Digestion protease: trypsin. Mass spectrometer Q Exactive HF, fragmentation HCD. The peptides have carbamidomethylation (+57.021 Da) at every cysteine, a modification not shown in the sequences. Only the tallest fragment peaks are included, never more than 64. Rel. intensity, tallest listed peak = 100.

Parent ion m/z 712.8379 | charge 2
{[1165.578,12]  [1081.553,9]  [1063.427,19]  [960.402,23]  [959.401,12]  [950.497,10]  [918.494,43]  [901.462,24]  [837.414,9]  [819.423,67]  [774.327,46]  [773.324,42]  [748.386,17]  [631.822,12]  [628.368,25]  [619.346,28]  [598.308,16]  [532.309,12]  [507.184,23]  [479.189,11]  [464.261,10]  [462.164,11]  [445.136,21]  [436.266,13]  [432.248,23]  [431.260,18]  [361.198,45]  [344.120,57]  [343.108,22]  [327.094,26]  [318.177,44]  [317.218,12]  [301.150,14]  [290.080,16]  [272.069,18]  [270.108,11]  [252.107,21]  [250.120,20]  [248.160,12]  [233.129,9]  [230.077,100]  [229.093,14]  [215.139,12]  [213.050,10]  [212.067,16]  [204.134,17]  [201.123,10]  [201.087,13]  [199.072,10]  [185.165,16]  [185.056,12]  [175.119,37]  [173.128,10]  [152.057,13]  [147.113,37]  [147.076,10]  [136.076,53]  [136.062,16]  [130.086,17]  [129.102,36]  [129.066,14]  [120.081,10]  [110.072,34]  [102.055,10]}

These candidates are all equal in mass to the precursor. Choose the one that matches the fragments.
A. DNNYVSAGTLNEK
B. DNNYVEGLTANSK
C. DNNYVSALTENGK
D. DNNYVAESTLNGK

The answer is D.

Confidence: very high, 99%
Annotation:
| m/z | ion |
|---|---|
| 102.055 | E immonium |
| 129.102 | y1-H2O |
| 130.086 | y1-NH3 |
| 136.076 | Y immonium |
| 147.113 | y1 |
| 201.087 | internal-AE |
| 204.134 | y2 |
| 212.067 | b2-H2O |
| 213.050 | b2-NH3 |
| 215.139 | internal-TL |
| 229.093 | internal-NN |
| 230.077 | b2 |
| 301.150 | y3-NH3 |
| 318.177 | y3 |
| 327.094 | b3-NH3 |
| 344.120 | b3 |
| 431.260 | y4 |
| 479.189 | a4 |
| 507.184 | b4 |
| 532.309 | y5 |
| 598.308 | y11²⁺ |
| 619.346 | y6 |
| 748.386 | y7 |
| 819.423 | y8 |
| 901.462 | y9-NH3 |
| 918.494 | y9 |
| 1081.553 | y10 |